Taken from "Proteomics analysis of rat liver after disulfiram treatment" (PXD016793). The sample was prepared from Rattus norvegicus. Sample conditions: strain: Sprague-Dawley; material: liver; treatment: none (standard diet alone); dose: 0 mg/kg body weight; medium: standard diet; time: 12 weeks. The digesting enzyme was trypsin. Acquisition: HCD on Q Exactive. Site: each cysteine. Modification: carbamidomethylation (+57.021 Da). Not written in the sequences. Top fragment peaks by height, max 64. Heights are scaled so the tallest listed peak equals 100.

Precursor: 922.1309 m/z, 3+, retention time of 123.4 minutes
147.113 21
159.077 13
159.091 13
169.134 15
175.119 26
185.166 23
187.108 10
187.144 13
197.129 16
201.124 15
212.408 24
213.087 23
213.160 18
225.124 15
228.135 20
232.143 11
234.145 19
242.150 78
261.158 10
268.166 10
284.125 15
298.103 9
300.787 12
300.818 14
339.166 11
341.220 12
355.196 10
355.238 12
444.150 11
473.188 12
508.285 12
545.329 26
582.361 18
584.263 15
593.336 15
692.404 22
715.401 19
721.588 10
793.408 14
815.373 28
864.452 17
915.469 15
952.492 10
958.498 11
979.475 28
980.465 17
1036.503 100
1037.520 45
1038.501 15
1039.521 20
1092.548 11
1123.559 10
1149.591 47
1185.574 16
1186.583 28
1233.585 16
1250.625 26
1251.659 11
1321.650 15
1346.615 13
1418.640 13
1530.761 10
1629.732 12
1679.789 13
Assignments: 175.119 y1, 225.124 b2-NH3, 232.143 y2, 242.150 b2, 341.220 LNI internal, 355.238 b3, 582.361 b5, 593.336 y5, 692.404 y6, 864.452 y8, 979.475 b18++, 1036.503 y10, 1149.591 y11, 1250.625 y12, 1321.650 y13, 1679.789 y16
Putative IDs: {"LQLNIVEM[Oxidation]KDENATLDGGDVLFTGR": 0.98}
Modified residues: oxidation on M8
Chemical formula: C118H194N32O42S
Theoretical neutral mass: 2763.3749 Da
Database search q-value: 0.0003
From protein: N(G),N(G)-dimethylarginine dimethylaminohydrolase 1 (Ddah1, O08557)
Protein positions: 112-136